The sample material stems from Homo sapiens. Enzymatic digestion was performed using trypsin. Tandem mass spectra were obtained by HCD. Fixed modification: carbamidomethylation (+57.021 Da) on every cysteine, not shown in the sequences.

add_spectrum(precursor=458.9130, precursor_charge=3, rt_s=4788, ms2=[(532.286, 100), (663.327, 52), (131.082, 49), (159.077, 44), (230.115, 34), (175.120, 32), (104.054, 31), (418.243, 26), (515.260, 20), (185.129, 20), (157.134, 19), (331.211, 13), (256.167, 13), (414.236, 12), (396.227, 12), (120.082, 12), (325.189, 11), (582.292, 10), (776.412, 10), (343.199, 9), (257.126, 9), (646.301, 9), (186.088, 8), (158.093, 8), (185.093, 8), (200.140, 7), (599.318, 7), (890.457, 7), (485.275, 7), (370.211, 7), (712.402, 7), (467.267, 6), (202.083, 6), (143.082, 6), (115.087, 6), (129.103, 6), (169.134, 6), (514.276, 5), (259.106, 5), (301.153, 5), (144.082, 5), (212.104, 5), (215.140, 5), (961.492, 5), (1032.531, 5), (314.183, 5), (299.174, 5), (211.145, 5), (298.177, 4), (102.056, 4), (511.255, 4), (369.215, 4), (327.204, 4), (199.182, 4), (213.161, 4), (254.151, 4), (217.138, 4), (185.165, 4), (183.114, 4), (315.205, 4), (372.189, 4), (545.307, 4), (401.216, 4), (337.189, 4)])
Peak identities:
532.29: y5
663.33: y6
131.08: a2
159.08: b2
230.12: b3
175.12: y1
104.05: imm. M
418.24: y4
515.26: y5-NH3
185.13: int(AL)
157.13: int(AL-CO)
331.21: y3
256.17: int(AAL)
414.24: b5
396.23: b5-H2O
325.19: b4-H2O
582.29: b7-NH3
776.41: y7
343.20: b4
257.13: int(AAN)
646.30: y6-NH3
186.09: int(AN)
158.09: y1-NH3
599.32: b7
890.46: y8
485.28: b6
370.21: int(LAAN)
712.40: b8
467.27: b6-H2O
202.08: int(NS)
143.08: int(AA)
115.09: int(AA-CO)
514.28: y5-H2O
259.11: int(NSG)
212.10: b3-H2O
961.49: y9
1032.53: y10
314.18: y3-NH3
299.17: int(ANL)
327.20: int(AALA)
315.21: a4
401.22: y4-NH3
Candidate: SAALAANLMNSGVR (very high)
PTMs: none | Formula: C56H99N19O19S | Order not fixed by the main ion series: S1-A2, G12-V13